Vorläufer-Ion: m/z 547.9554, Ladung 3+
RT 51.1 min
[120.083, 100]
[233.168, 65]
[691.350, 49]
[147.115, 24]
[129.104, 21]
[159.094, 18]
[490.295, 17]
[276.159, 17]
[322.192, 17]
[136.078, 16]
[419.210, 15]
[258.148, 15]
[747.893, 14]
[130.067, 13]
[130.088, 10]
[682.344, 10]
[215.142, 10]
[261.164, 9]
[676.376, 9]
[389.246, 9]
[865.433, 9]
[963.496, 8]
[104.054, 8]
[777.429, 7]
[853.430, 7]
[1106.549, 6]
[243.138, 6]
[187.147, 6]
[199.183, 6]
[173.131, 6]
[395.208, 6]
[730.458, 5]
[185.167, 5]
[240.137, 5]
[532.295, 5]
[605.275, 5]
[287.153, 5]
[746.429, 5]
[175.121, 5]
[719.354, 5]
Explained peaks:
imm F	120.083
y1-H2O	129.104
y1-NH3	130.088
y1	147.115
imm W	159.094
int. TI-CO	187.147
int. TI	215.142
a2	233.168
int. IE	243.138
y2-H2O	258.148
b2	261.164
y2	276.159
y3	389.246
int. FRN(+0.98)	419.210
y4	490.295
int. IFRN(+0.98)	532.295
y5	676.376
y11-H2O^2+	682.344
y11^2+	691.350
b6-NH3	719.354
y12^2+	747.893
y6	777.429
b7	865.433
y8	963.496
Possible peptides:
1. FIFRN(+0.98)GETWTIEK (confidence 95%)
Chemical formula: C77H112N18O22; Calculated mass: 1640.8199 Da; Explained intensity: 79%; Protein: Uncharacterized protein (CKN69_10410, A0A2R8A0H0)

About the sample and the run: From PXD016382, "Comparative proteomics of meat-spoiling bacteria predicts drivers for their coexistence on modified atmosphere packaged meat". Sample conditions: material: bacterial cells; medium: meat simulation medium; time: exponential growth phase. Digestion: trypsin. The measurements used Q Exactive HF-X as the mass spectrometer and HCD for fragmentation.